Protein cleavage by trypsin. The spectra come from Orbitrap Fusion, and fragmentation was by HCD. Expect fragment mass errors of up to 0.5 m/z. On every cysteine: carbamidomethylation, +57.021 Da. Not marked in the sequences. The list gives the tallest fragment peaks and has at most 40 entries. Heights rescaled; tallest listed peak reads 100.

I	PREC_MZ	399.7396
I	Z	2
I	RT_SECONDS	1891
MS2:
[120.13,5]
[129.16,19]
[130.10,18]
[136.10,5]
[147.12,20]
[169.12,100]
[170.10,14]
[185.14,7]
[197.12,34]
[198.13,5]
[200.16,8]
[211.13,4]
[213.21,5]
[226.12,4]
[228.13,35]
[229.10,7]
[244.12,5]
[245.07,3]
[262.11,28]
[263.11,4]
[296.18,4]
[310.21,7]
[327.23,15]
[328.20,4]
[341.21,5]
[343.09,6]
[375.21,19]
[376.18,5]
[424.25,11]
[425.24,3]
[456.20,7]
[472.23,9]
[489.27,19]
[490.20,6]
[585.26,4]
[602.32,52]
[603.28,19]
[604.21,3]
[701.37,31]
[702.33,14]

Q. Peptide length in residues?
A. 7 residues in total.

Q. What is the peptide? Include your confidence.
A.
* NVLPDLK | 0.85
* PVLNLDK | 0.05
Different peptides fit this precursor.

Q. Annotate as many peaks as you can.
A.
147.12: y1
375.21: y3
472.23: y4
585.26: y5
327.23: b3
424.25: b4
129.16: y1-H2O
197.12: b2-NH3
310.21: b3-NH3
376.18: y3 iso1
425.24: b4 iso1

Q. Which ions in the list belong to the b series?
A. b3 and b4.